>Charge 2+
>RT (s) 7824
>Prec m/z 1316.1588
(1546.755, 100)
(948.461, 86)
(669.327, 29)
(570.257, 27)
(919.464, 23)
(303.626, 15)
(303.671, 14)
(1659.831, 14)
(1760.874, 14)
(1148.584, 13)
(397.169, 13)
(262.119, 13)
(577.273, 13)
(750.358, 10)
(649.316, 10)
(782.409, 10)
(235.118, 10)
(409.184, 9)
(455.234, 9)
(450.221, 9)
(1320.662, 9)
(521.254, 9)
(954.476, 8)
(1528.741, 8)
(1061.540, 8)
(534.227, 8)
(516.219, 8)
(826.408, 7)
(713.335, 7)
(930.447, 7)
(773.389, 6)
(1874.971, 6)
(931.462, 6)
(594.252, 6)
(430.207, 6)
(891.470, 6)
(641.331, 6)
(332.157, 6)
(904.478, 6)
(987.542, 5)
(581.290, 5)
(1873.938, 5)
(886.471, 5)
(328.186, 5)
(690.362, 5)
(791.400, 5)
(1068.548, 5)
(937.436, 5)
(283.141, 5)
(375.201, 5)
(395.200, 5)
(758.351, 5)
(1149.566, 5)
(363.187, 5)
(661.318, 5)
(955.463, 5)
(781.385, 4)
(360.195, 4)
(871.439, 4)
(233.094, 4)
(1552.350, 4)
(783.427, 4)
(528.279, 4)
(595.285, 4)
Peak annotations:
363.187 y3
450.221 y4
521.254 y5
649.316 y6
750.358 y7
948.461 y9
1061.540 y10
1148.584 y11
1320.662 y13
1546.755 y15
1659.831 y16
1760.874 y17
1873.938 y18
758.351 b6
871.439 b7
930.447 y9-H2O
1528.741 y15-H2O
233.094 b2-H2O
332.157 b3-H2O
594.252 b5-NH3
954.476 b8-H2O
955.463 b8-NH3
1068.548 b9-NH3
262.119 int(FN)
375.201 int(NFL)
409.184 int(FNF)
Ranked matches:
1) YSVFNFLTLPETASLPTTQASSEK: 99%
Monoisotopic mass: 2630.3116 Da
Precursor mass error: -3.2 ppm
Share of listed intensity explained: 55%
Bonds covered: 13 of 23
Protein's organism: Homo sapiens
Neutral mass: 2630.303 Da
Residues whose order the peaks leave open: Y1-F6, P10-E11, T12-A13, P16-T17, S22-K24

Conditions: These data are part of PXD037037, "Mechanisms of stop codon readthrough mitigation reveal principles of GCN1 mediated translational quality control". Species listed for the study: Caenorhabditis elegans and Homo sapiens. Digest: trypsin. Instrument: Q Exactive HF; fragmentation: HCD.